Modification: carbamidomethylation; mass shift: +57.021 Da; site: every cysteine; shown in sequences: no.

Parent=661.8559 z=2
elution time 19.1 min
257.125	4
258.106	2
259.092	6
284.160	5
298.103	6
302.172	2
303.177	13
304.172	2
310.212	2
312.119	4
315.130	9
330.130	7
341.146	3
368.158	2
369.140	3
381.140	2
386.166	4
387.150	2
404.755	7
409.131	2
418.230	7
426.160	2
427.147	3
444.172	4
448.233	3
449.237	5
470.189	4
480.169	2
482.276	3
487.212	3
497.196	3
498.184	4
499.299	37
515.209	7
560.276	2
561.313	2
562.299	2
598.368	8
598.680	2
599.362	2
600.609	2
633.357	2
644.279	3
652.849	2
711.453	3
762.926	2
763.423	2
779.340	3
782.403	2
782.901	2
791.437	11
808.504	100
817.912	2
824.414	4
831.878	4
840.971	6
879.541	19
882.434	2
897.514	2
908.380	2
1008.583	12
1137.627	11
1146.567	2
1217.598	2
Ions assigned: int. QE = 258.106, int. EE = 259.092, b3-17 = 298.103, y2 = 303.177, int. PIV = 310.212, int. EEA-18 = 312.119, b3 = 315.130, int. EEA = 330.130, int. QEE-18 = 369.140, int. QEE = 387.150, y7^2 = 404.755, b4-18 = 426.160, b4-17 = 427.147, b4 = 444.172, y4-17 = 482.276, a5 = 487.212, b5-18 = 497.196, b5-17 = 498.184, y4 = 499.299, b5 = 515.209, y5 = 598.368, p-18^2 = 652.849, y6 = 711.453, y7 = 808.504, b8 = 824.414, y8 = 879.541, y9 = 1008.583, y10 = 1137.627
Putative IDs:
- GQEEAPIVPVQR | confident
Mods: none
Chemical formula: C57H95N17O19
Intensity explained: 73%
Backbone bonds with an ion: 8 of 11
Neutral mass: 1321.697 Da
Order taken from the database: G1-Q2, P9-V10, Q11-R12

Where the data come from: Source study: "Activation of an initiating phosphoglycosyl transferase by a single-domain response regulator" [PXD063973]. organism=Myxococcus xanthus DK 1622. Recorded for this sample: strain: DK1622 background; material: cells. The digesting enzyme was trypsin. Fragmentation by HCD; spectra measured on Orbitrap Exploris 480.